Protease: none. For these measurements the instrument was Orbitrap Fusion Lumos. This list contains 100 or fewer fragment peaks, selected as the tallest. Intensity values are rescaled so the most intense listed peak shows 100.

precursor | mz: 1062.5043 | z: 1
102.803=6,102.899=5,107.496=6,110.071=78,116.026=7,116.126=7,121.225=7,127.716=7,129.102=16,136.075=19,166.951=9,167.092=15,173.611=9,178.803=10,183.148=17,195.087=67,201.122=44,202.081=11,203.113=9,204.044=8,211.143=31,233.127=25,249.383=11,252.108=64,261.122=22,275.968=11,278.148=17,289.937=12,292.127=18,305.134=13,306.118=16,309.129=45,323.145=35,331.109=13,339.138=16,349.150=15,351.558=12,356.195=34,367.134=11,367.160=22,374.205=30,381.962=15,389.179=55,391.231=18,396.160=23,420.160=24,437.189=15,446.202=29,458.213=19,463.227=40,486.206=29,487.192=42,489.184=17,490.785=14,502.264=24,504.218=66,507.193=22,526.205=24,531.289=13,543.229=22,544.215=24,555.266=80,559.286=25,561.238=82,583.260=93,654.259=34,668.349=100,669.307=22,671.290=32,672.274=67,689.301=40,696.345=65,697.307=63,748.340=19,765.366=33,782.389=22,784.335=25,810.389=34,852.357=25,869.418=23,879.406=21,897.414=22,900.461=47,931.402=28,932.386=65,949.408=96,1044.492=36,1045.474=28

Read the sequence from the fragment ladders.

At charge 1+, a precursor m/z of 1062.5043 gives a neutral mass of 1061.497 Da.

y fragments, read from the C-terminus, starting with one water and one proton (19.018):
y ion 367.160: +348.142 = residues left unassigned
y ion 504.218: +137.058 = H
y ion 561.238: +57.020 = G
y ion 689.301: +128.063 = Q
y ion 852.357: +163.056 = Y
y ion 949.408: +97.051 = P
From the last y ion to the intact peptide (MH+): 113.10 = L/I

b series, read from the N-terminus, beginning at a proton (1.007):
b2 211.143: +210.136 = a mass that would fit L/I + P
b3 374.205: +163.062 = Y
b4 502.264: +128.059 = Q
b5 559.286: +57.022 = G
b6 696.345: +137.059 = H
b7 810.389: +114.044 = N
b8 897.414: +87.025 = S
Remaining mass between the last b ion and MH+ - H2O: 147.08 = F

For the matched peptide, LPYQGHNSF, the calculated mass is 1061.493 Da. Telling L from I takes more than these masses.

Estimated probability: 0.99
Marked peaks: {"immonium H": 110.071, "immonium Y": 136.075, "int GH-CO": 167.092, "a2": 183.148, "int GH": 195.087, "int NS": 202.081, "b2": 211.143, "int PY-CO": 233.127, "int HN": 252.108, "int PY": 261.122, "int YQ": 292.127, "int GHN": 309.129, "int QGH": 323.145, "int HNS": 339.138, "y3-H2O": 349.150, "y3": 367.160, "b3": 374.205, "int PYQ": 389.179, "int GHNS": 396.160, "int QGHN": 437.189, "int PYQG": 446.202, "y4-H2O": 486.206, "y4-NH3": 487.192, "b4": 502.264, "y4": 504.218, "a5": 531.289, "y5-H2O": 543.229, "y5-NH3": 544.215, "b5": 559.286, "y5": 561.238, "int PYQGH": 583.260, "a6": 668.349, "y6-H2O": 671.290, "y6-NH3": 672.274, "y6": 689.301, "b6": 696.345, "int PYQGHN": 697.307, "a7": 782.389, "b7": 810.389, "y7": 852.357, "a8": 869.418, "b8-H2O": 879.406, "b8": 897.414, "y8-H2O": 931.402, "y8-NH3": 932.386, "y8": 949.408, "prec-H2O": 1044.492, "prec-NH3": 1045.474}